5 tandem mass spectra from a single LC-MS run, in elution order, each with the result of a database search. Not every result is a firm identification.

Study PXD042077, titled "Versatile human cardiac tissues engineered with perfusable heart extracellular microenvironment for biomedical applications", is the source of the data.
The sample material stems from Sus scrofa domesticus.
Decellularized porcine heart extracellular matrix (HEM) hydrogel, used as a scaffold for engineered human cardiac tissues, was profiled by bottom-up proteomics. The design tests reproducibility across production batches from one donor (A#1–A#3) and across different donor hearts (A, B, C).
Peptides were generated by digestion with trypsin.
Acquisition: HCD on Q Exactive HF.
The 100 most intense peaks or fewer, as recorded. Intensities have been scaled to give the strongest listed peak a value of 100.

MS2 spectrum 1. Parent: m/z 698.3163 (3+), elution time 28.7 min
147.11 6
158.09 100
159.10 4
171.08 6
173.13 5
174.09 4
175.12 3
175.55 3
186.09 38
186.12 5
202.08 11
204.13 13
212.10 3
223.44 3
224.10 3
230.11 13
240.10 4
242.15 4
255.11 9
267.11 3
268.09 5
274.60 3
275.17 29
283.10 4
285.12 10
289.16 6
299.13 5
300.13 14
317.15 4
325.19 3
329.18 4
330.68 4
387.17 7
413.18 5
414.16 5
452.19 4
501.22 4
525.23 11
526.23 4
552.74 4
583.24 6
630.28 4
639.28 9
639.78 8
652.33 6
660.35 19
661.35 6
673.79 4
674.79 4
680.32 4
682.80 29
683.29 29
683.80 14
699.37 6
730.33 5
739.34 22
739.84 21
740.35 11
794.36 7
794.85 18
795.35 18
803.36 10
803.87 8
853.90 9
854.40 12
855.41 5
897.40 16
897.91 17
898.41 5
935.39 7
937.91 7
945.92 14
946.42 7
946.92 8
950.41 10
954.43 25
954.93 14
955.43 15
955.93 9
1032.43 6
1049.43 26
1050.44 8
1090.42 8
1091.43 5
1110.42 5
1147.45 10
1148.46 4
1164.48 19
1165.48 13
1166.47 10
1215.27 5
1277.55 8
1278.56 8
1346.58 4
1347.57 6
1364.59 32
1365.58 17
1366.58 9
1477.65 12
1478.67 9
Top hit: (+57.02)-GANSTQLSIDNC(+57.02)DRNDAGK
Confidence: favoured
Fragment annotation: 147.11 y1, 204.13 y2, 275.17 y3, 660.35 y6, 330.68 y6^2, 935.39 y8, 1049.43 y9, 525.23 y9^2, 1164.48 y10, 1277.55 y11, 639.28 y11^2, 1364.59 y12, 682.80 y12^2, 1477.65 y13, 739.34 y13^2, 803.36 y14^2, 853.90 y15^2, 897.40 y16^2, 954.43 y17^2, 186.09 b2, 300.13 b3, 387.17 b4, 186.12 y2-18, 1032.43 y9-17, 1147.45 y10-17, 630.28 y11-18^2, 1346.58 y12-18, 1347.57 y12-17, 673.79 y12-18^2, 730.33 y13-18^2, 794.36 y14-18^2, 794.85 y14-17^2, 945.92 y17-17^2, 283.10 b3-17, 158.09 a2, 174.09 NS-28 internal, 202.08 NS internal, 212.10 TQ-18 internal, 230.11 TQ internal, 242.15 QL internal, 299.13 STQ-18 internal, 317.15 STQ internal, 329.18 QLS internal, 159.10 a2 iso1, 639.78 y11^2 iso1, 661.35 y6 iso1, 683.29 y12^2 iso1, 683.80 y12^2 iso2, 739.84 y13^2 iso1, 740.35 y13^2 iso2, 795.35 y14-17^2 iso1, 803.87 y14^2 iso1, 854.40 y15^2 iso1, 897.91 y16^2 iso1, 898.41 y16^2 iso2, 946.42 y17-17^2 iso1, 946.92 y17-17^2 iso2, 954.93 y17^2 iso1, 955.43 y17^2 iso2, 955.93 y17^2 iso3, 1148.46 y10-17 iso1, 1165.48 y10 iso1, 1278.56 y11 iso1, 1365.58 y12 iso1, 1366.58 y12 iso2, 1478.67 y13 iso1

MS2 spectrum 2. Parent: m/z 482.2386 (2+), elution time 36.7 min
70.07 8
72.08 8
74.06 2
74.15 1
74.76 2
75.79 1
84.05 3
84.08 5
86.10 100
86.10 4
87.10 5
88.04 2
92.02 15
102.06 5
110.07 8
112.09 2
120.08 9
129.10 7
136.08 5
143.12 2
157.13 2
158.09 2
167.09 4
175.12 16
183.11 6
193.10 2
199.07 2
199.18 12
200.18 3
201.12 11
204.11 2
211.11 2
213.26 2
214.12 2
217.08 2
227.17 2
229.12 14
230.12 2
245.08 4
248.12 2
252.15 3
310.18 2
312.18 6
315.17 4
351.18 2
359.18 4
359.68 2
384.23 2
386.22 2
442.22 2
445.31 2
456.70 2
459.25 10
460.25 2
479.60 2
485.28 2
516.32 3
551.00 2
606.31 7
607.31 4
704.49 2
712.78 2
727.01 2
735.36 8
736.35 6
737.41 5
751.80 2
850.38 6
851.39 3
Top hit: LDEFFHR
Confidence: secure
Fragment annotation: 175.12 y1, 312.18 y2, 459.25 y3, 606.31 y4, 735.36 y5, 850.38 y6, 229.12 b2, 158.09 y1-17, 442.22 y3-17, 359.18 y5-18^2, 211.11 b2-18, 201.12 a2, 217.08 DE-28 internal, 245.08 DE internal, 84.05 immonium E-18, 86.10 immonium L/I, 88.04 immonium D, 102.06 immonium E, 110.07 immonium H, 112.09 immonium R-17, 120.08 immonium F, 87.10 immonium L/I iso1, 230.12 b2 iso1, 359.68 y5-18^2 iso1, 460.25 y3 iso1, 607.31 y4 iso1, 851.39 y6 iso1

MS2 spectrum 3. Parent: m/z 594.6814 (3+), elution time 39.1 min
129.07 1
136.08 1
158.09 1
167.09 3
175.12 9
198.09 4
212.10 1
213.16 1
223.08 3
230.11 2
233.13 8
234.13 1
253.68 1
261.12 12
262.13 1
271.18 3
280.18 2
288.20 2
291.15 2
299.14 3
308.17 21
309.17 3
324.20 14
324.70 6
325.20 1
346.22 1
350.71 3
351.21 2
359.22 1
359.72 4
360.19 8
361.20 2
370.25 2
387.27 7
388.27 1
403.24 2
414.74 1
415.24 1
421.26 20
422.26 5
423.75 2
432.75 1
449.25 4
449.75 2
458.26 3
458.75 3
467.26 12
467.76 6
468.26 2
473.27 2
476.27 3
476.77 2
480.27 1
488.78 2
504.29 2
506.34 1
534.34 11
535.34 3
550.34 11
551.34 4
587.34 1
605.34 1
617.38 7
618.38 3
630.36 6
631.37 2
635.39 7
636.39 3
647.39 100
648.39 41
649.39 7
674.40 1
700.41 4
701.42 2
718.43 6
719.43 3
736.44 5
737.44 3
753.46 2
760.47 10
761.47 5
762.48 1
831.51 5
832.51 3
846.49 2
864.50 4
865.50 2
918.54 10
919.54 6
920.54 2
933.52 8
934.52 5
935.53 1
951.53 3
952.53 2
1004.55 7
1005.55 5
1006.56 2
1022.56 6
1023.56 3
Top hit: (+57.02)-IHLITTQSAIPYVLR
Confidence: uncertain
Other candidates: IH(+57.02)LITTQSAIPYVLR (outside chance)
The site of the modification is ambiguous.
Fragment annotation (first sequence): 175.12 y1, 288.20 y2, 387.27 y3, 550.34 y4, 647.39 y5, 324.20 y5^2, 760.47 y6, 831.51 y7, 918.54 y8, 308.17 b2, 421.26 b3, 534.34 b4, 635.39 b5, 736.44 b6, 864.50 b7, 432.75 b7^2, 951.53 b8, 476.27 b8^2, 1022.56 b9, 158.09 y1-17, 271.18 y2-17, 370.25 y3-17, 630.36 y5-17, 403.24 b3-18, 617.38 b5-18, 718.43 b6-18, 359.72 b6-18^2, 846.49 b7-18, 423.75 b7-18^2, 933.52 b8-18, 467.26 b8-18^2, 1004.55 b9-18, 280.18 a2, 506.34 a4, 212.10 TQ-18 internal, 213.16 VL internal, 230.11 TQ internal, 233.13 PY-28 internal, 261.12 PY internal, 473.27 IPYV internal, 136.08 immonium Y, 234.13 PY-28 internal iso1, 262.13 PY internal iso1, 309.17 b2 iso1, 324.70 y5^2 iso1, 325.20 y5^2 iso2, 388.27 y3 iso1, 422.26 b3 iso1, 467.76 b8-18^2 iso1, 468.26 b8-18^2 iso2, 476.77 b8^2 iso1, 535.34 b4 iso1, 551.34 y4 iso1, 618.38 b5-18 iso1, 631.37 y5-17 iso1, 636.39 b5 iso1, 648.39 y5 iso1, 649.39 y5 iso2, 719.43 b6-18 iso1, 737.44 b6 iso1, 761.47 y6 iso1, 762.48 y6 iso2, 832.51 y7 iso1, 865.50 b7 iso1, 919.54 y8 iso1, 934.52 b8-18 iso1, 935.53 b8-18 iso2, 952.53 b8 iso1, 1005.55 b9-18 iso1, 1006.56 b9-18 iso2, 1023.56 b9 iso1

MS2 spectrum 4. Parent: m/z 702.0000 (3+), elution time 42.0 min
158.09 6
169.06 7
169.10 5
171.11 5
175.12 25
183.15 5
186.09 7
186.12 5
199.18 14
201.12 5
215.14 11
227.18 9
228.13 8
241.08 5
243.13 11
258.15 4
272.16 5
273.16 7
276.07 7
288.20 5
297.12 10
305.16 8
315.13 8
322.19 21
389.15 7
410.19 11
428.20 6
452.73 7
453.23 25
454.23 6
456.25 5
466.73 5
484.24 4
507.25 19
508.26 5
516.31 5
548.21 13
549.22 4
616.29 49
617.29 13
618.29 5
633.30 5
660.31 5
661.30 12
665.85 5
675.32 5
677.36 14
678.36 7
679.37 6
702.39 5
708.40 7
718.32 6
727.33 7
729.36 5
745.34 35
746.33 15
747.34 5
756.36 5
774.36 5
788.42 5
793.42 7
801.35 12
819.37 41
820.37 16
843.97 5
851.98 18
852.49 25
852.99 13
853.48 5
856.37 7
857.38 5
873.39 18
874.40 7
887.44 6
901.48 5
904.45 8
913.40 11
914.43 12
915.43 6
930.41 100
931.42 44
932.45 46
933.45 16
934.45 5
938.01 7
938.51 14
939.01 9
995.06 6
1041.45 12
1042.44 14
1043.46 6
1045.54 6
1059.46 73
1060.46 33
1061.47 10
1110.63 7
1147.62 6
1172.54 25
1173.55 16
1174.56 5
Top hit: (+57.02)-SKC(+57.02)DITGLLEGQEYMFR
Confidence: favoured
Fragment annotation: 175.12 y1, 322.19 y2, 453.23 y3, 616.29 y4, 745.34 y5, 873.39 y6, 930.41 y7, 1059.46 y8, 1172.54 y9, 273.16 b2, 548.21 b4, 661.30 b5, 819.37 b7, 410.19 b7^2, 932.45 b8, 466.73 b8^2, 1045.54 b9, 158.09 y1-17, 305.16 y2-17, 727.33 y5-18, 856.37 y6-17, 428.20 y6-18^2, 913.40 y7-17, 1041.45 y8-18, 801.35 b7-18, 914.43 b8-18, 633.30 a5, 904.45 a8, 171.11 GL internal, 186.09 GQ internal, 199.18 LL-28 internal, 215.14 IT internal, 227.18 LL internal, 243.13 LE internal, 272.16 ITG internal, 276.07 C(+57.02)D internal, 297.12 EGQ-18 internal, 315.13 EGQ internal, 389.15 C(+57.02)DI internal, 454.23 y3 iso1, 549.22 b4 iso1, 617.29 y4 iso1, 618.29 y4 iso2, 746.33 y5 iso1, 747.34 y5 iso2, 820.37 b7 iso1, 857.38 y6-17 iso1, 915.43 b8-18 iso1, 931.42 y7 iso1, 933.45 b8 iso1, 934.45 b8 iso2, 1060.46 y8 iso1, 1061.47 y8 iso2

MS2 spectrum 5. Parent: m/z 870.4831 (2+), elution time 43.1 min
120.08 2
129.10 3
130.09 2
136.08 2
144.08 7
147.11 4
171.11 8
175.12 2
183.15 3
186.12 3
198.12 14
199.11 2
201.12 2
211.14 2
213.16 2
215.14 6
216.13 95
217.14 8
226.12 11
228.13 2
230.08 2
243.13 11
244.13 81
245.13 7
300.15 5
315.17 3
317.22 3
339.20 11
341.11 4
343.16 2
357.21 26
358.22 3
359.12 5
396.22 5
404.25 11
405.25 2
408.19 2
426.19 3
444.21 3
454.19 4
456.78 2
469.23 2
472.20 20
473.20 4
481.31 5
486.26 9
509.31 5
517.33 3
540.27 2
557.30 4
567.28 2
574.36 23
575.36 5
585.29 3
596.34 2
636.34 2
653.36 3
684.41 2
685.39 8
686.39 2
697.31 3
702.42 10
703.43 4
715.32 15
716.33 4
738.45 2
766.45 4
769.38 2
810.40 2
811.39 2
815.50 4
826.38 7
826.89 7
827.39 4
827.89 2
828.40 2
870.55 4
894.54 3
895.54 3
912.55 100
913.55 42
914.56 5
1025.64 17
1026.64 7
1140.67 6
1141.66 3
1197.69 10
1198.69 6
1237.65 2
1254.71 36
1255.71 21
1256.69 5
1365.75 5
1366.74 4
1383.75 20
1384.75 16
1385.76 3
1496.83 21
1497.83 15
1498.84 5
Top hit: (+57.02)-SVLEGGDIPLQGLSGLK
Confidence: uncertain
Fragment annotation: 147.11 y1, 317.22 y3, 404.25 y4, 517.33 y5, 574.36 y6, 702.42 y7, 815.50 y8, 912.55 y9, 456.78 y9^2, 1025.64 y10, 1140.67 y11, 1197.69 y12, 1254.71 y13, 1383.75 y14, 1496.83 y15, 244.13 b2, 357.21 b3, 486.26 b4, 715.32 b7, 828.40 b8, 129.10 y1-18, 130.09 y1-17, 684.41 y7-18, 685.39 y7-17, 894.54 y9-18, 1365.75 y14-18, 226.12 b2-18, 339.20 b3-18, 697.31 b7-18, 810.40 b8-18, 216.13 a2, 171.11 GL internal, 183.15 IP-28 internal, 201.12 LS internal, 211.14 IP internal, 213.16 VL internal, 215.14 LE-28 internal, 230.08 GGD internal, 243.13 LE internal, 300.15 LEG internal, 315.17 GLSG internal, 343.16 GGDI internal, 359.12 EGGD internal, 396.22 PLQG internal, 509.31 PLQGL internal, 596.34 PLQGLS internal, 217.14 a2 iso1, 245.13 b2 iso1, 358.22 b3 iso1, 405.25 y4 iso1, 575.36 y6 iso1, 686.39 y7-17 iso1, 716.33 b7 iso1, 913.55 y9 iso1, 914.56 y9 iso2, 1026.64 y10 iso1, 1141.66 y11 iso1, 1198.69 y12 iso1, 1255.71 y13 iso1, 1366.74 y14-18 iso1, 1384.75 y14 iso1, 1385.76 y14 iso2, 1497.83 y15 iso1, 1498.84 y15 iso2